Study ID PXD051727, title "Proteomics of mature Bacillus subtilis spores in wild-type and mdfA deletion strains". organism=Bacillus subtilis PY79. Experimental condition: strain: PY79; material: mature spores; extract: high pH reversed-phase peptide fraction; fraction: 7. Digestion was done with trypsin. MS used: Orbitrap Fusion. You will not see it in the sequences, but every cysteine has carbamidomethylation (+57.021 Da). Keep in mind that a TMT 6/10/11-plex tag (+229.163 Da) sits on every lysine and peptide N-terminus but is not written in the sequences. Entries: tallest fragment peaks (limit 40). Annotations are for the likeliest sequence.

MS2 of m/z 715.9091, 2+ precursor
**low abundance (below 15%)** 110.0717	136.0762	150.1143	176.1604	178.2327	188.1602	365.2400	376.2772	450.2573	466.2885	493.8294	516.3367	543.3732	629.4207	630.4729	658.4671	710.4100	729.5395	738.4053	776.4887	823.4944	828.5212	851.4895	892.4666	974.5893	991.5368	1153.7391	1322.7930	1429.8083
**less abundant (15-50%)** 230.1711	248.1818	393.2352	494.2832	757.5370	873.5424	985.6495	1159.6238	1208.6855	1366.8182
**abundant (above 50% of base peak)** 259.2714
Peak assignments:
- 376.2772: y(1)
- 393.2352: b(1)
- 494.2832: b(2)
- 738.4053: b(4)
- 851.4895: b(5)
- 516.3367: y(3)-CH4SO
- 629.4207: y(4)-CH4SO
- 776.4887: y(5)-CH4SO
- 873.5424: y(6)-CH4SO
- 974.5893: y(7)-CH4SO
- 365.2400: a(1)
- 466.2885: a(2)
- 710.4100: a(4)
- 823.4944: a(5)
- 136.0762: Y immonium
- 230.1711: cleaved tag
Best candidate: YTPFIGM[+15.9949]K
Estimated probability: 0.90
Close rivals: none in contention
Mods: oxidation on M7
Chemical formula: C62[13C]8H109N11[15N]2O16S
Calculated monoisotopic mass: 1429.8045 Da
Mass error: -0.6 ppm
Matched intensity: 32%
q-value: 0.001
Observed mass: 1429.804 Da
Order taken from the database: P3-F4, G6-M7